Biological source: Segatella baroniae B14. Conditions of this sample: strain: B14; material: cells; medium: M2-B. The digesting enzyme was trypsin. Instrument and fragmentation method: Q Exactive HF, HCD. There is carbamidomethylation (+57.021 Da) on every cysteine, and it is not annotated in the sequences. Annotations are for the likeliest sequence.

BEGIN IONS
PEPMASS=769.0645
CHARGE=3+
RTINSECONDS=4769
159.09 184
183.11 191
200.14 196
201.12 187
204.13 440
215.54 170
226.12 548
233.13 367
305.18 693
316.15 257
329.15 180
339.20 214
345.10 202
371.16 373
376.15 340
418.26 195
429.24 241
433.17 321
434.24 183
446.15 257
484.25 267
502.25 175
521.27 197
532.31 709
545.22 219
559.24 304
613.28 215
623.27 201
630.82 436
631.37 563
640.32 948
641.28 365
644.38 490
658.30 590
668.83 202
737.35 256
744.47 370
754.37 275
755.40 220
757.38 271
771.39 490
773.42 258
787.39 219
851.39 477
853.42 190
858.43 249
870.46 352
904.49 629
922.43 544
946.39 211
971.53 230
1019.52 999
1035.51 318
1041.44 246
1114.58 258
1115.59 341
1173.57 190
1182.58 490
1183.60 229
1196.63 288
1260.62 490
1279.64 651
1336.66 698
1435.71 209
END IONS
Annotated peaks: 1019.52 y9 | 640.32 y11++ | 532.31 y5 | 1336.66 y12 | 305.18 y3 | 1279.64 y11 | 904.49 y8 | 658.30 b6 | 631.37 y6 | 771.39 b7 | 1182.58 y10 | 204.13 y2 | 744.47 y7 | 641.28 b6-NH3 | 870.46 b8 | 376.15 int. PYD | 433.17 int. GPYD | 559.24 b5 | 754.37 b7-NH3 | 446.15 int. TDND | 1435.71 y13 | 668.83 y12++ | 345.10 int. DND | 418.26 y4 | 853.42 b8-NH3 | 201.12 y4-NH3++ | 329.15 int. NDV
Peptide candidates:
- LTDNDVIVVGPYDCLVNITGK - 0.99
PTMs: only the fixed ones | Formula: C101H165N25O34S | Error: +2.0 ppm | Matched intensity: 53% | Bonds covered: 15 of 20 | Protein's organism: Segatella baroniae